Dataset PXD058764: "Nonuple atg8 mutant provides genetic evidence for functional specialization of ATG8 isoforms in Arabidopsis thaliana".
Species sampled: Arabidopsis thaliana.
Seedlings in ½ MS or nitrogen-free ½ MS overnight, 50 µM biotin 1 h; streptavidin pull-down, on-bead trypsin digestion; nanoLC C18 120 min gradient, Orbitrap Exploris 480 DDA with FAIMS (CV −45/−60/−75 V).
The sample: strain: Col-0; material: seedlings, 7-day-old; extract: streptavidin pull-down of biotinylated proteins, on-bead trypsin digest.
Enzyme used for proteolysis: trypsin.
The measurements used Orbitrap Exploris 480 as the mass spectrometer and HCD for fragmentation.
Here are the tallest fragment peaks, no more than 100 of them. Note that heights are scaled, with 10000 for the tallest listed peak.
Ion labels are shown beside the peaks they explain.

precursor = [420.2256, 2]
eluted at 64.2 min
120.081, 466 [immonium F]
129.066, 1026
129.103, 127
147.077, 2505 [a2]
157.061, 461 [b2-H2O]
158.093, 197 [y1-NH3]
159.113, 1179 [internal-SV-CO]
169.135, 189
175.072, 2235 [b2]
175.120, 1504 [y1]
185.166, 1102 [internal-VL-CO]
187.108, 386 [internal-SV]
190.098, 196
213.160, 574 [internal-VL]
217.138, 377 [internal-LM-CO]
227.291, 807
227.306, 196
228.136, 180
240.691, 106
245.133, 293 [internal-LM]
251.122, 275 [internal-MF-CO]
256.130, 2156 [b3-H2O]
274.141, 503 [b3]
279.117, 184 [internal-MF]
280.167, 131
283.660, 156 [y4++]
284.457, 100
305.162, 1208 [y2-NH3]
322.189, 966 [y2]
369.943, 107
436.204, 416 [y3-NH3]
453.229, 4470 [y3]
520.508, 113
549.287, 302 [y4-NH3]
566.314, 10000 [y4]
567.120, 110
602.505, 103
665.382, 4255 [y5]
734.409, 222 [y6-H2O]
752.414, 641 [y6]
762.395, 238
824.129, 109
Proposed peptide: SSVLMFR, 0.99
PTMs: none; Molecular formula: C37H62N10O10S; Bonds covered: 6 of 6; Order taken from the database: none